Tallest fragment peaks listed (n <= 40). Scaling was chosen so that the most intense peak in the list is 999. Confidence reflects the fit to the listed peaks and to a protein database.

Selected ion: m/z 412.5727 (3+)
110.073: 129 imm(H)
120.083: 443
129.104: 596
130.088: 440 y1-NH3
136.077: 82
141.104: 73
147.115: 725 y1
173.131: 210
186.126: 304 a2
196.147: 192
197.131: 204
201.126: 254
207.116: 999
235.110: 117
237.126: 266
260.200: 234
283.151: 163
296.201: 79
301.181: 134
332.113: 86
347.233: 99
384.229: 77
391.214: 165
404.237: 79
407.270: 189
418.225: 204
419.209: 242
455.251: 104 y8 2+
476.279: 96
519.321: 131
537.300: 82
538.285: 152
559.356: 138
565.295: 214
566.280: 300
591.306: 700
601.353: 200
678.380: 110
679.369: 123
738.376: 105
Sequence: NVINANLHNVK - about even, 60%; anything else - about even, 40%

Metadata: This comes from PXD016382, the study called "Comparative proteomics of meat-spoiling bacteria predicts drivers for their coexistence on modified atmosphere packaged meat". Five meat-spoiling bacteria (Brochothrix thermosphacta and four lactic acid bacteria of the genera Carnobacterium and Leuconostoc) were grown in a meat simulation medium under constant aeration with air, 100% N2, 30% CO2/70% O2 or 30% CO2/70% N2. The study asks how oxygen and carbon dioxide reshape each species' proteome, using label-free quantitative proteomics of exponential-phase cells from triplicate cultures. Sample details: material: bacterial cells; medium: meat simulation medium; time: exponential growth phase. The proteins underwent trypsin digestion. Mass spectrometer Q Exactive HF-X, fragmentation HCD.